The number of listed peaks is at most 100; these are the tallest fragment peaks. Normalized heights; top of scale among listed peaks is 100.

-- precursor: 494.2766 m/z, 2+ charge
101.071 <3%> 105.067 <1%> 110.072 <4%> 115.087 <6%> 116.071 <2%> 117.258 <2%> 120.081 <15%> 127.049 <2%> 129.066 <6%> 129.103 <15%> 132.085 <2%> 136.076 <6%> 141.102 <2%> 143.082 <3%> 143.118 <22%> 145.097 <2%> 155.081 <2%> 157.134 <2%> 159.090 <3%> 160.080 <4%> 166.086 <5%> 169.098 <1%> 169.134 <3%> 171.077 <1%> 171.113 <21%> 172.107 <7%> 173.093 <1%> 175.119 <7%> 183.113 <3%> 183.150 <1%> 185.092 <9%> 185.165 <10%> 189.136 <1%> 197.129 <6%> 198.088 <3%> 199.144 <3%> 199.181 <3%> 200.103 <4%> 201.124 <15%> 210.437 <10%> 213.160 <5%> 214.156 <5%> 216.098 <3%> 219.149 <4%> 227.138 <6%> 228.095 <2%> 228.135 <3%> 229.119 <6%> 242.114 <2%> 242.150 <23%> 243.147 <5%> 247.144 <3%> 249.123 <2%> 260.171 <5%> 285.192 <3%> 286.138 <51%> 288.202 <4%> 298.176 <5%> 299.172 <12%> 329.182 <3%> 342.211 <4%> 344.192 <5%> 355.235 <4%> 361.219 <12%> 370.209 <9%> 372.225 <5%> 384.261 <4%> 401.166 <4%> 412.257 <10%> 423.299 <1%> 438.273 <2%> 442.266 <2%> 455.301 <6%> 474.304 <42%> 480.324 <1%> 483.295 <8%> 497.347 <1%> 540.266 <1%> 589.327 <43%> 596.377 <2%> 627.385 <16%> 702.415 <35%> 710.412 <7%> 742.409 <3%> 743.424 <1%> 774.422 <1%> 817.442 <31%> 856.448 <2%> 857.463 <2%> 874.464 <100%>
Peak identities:
y1 +R(me) 189.136
y2 +A 260.171
y3 +T 361.219
y4 +L 474.304
y5 +D 589.327
y6 +L 702.415
y7 +D 817.442
y8 +G 874.464
b2 +IG 171.113
b3 +D 286.138
y1-NH3 172.107
y2-NH3 243.147
y3-NH3 344.192
y8-H2O 856.448
a2 143.118
internal-TA-CO 145.097
internal-TA-H2O 155.081
internal-TA 173.093
internal-DL-CO 201.124
internal-DL 229.119
internal-GDLD 401.166
Match: IGDLDLTAR(me)
Confidence: 90%
Formula: C42H74N12O15
Monoisotopic mass: 986.5397 Da
Mass error: -1.0 ppm
Matched intensity: 56%
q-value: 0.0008
Protein: Putative dipeptidase YkvY (ykvY, O31689)
Neutral mass: 986.539 Da
Stretches of unproven order: none

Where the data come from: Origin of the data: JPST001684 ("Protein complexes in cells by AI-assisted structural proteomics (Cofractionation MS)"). The sample under study is from Bacillus subtilis subsp. subtilis str. 168. Conditions of this sample: strain: 168. Enzyme used for proteolysis: trypsin. Which instrument? Q Exactive.